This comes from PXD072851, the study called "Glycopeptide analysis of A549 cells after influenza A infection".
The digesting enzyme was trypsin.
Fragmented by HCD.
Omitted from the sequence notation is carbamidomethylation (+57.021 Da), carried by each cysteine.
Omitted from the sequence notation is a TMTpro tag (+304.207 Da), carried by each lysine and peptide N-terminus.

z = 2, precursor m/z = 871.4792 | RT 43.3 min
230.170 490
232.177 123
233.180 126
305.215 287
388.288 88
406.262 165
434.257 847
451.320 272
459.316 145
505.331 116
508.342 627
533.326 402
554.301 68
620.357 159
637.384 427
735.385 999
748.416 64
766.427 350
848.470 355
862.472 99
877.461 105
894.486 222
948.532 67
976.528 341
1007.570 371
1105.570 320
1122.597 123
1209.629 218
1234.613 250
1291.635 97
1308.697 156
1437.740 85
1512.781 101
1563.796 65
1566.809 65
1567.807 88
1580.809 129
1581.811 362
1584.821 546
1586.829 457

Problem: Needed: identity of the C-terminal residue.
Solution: K, that is, lysine.

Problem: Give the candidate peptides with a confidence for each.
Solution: EVSDLQEEGK
Match confidence: almost certain, 99%
Runners-up: none

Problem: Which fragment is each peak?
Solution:
m/z 451.320: y1
m/z 508.342: y2
m/z 637.384: y3
m/z 766.427: y4
m/z 894.486: y5
m/z 1007.570: y6
m/z 1122.597: y7
m/z 1209.629: y8
m/z 1308.697: y9
m/z 434.257: b1
m/z 533.326: b2
m/z 620.357: b3
m/z 735.385: b4
m/z 848.470: b5
m/z 976.528: b6
m/z 1105.570: b7
m/z 1234.613: b8
m/z 1291.635: b9
m/z 748.416: y4-H2O
m/z 877.461: y5-NH3
m/z 406.262: a1
m/z 505.331: a2
m/z 948.532: a6
m/z 862.472: prec-H2O++
m/z 305.215: cleaved tag

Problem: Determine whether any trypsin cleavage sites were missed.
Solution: No, none.